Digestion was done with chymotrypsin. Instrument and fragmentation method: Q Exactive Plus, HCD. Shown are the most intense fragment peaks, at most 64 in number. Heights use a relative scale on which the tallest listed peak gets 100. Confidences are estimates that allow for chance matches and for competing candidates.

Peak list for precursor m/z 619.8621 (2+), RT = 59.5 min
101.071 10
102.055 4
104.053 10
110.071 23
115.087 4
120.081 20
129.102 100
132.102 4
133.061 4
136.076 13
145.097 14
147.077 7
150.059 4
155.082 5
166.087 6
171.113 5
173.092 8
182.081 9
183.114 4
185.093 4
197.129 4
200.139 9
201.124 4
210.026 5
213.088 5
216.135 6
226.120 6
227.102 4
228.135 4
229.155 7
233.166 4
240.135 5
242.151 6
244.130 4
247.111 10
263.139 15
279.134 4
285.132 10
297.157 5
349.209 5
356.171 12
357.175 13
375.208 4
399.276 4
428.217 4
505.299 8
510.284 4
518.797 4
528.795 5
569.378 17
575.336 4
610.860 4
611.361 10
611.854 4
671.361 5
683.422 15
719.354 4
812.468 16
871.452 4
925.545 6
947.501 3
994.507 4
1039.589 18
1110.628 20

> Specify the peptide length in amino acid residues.
A total of 11 residues.

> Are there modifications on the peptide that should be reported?
No, none to report.

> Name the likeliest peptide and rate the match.
KANLENPIRLA
How sure: 99%

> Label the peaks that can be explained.
immonium E at 102.06, b2-NH3 at 183.11, b2 at 200.14, b3-NH3 at 297.16, internal-NLE at 357.18, b7-H2O 2+ at 375.21, internal-ANLE at 428.22, b9-NH3 2+ at 510.28, b9 2+ at 518.80, y5 at 569.38, b10 2+ at 575.34, precursor-H2O 2+ at 610.86, precursor-NH3 2+ at 611.36, y6 at 683.42, y7 at 812.47, y8 at 925.55, y9 at 1039.59, y10 at 1110.63